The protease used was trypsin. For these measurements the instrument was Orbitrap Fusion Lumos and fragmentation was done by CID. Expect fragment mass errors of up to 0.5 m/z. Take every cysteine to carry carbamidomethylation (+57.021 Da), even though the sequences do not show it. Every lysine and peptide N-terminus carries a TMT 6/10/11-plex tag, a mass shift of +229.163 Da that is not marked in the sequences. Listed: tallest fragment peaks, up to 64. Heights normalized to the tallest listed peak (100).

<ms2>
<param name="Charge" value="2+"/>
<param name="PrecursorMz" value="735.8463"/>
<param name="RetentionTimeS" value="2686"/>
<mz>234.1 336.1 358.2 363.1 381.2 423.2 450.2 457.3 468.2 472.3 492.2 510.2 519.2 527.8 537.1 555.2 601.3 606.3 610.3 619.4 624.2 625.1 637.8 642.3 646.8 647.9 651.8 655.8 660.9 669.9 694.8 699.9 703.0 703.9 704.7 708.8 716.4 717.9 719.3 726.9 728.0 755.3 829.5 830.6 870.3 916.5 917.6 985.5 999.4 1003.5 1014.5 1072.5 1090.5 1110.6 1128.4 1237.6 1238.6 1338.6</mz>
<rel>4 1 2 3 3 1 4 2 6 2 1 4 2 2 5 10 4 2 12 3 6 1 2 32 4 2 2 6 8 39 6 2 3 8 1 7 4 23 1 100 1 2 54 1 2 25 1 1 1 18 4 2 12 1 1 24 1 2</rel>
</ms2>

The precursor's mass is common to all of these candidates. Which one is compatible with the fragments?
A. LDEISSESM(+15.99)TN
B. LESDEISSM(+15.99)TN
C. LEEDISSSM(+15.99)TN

Chosen: C (LEEDISSSM(+15.99)TN). Series b and y, matched ions: 8 for A, 12 for B and 18 for C.

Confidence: near certain
Assigned peaks: precursor-H2O++ (726.9); b5 (829.5); y6 (642.3); b6 (916.5); b9 (1237.6); b7 (1003.5); b8 (1090.5); y5 (555.2); y4 (468.2); y6-H2O (624.2); y5-H2O (537.1); b4 (716.4); b3 (601.3); y4-H2O (450.2); y2 (234.1); y3 (381.2); y3-H2O (363.1); y7 (755.3); b8-H2O (1072.5); b2 (472.3); b7-H2O (985.5); b5 isotope (830.6); b6 isotope (917.6); b9 isotope (1238.6)